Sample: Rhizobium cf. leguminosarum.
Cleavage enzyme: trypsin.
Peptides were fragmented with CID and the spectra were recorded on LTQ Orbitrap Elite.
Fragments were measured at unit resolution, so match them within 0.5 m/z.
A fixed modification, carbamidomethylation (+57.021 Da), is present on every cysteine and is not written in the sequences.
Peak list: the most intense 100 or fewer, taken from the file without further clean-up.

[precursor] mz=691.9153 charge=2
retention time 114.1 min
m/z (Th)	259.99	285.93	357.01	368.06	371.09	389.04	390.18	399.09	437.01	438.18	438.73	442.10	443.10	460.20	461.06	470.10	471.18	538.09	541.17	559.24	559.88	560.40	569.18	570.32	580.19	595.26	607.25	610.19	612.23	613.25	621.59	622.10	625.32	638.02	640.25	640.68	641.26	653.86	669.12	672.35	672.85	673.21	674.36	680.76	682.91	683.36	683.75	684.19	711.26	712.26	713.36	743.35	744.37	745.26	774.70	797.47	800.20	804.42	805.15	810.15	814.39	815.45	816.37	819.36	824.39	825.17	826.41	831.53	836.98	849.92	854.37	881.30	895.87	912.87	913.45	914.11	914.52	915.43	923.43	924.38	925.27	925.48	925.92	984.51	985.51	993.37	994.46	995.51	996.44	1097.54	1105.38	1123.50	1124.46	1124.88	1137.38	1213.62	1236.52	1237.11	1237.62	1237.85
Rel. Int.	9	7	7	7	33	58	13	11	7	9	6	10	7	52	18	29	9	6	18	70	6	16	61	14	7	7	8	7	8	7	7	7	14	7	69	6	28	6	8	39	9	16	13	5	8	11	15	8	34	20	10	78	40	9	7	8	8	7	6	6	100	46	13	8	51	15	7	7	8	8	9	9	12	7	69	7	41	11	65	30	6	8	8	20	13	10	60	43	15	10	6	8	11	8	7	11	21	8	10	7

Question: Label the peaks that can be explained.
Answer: 259.99 is y2; 389.04 is y3; 460.20 is y4; 559.24 is y5; 672.35 is y6; 743.35 is y7; 814.39 is y8; 913.45 is y9; 984.51 is y10; 1097.54 is y11; 285.93 is b3; 399.09 is b4; 470.10 is b5; 569.18 is b6; 640.25 is b7; 711.26 is b8; 824.39 is b9; 923.43 is b10; 994.46 is b11; 1123.50 is b12; 1236.52 is b13; 612.23 is a7; 371.09 is a4 or y3-18; 442.10 is a5 or y4-18; 541.17 is a6 or y5-18; 682.91 is p-18^2+; 390.18 is y3 isotope; 461.06 is y4 isotope; 471.18 is b5 isotope; 570.32 is b6 isotope; 712.26 is b8 isotope; 744.37 is y7 isotope; 815.45 is y8 isotope; 924.38 is b10 isotope; 985.51 is y10 isotope; 995.51 is b11 isotope

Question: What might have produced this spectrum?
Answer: {"GIDLAVAAIVAELK": "secure, 99%"}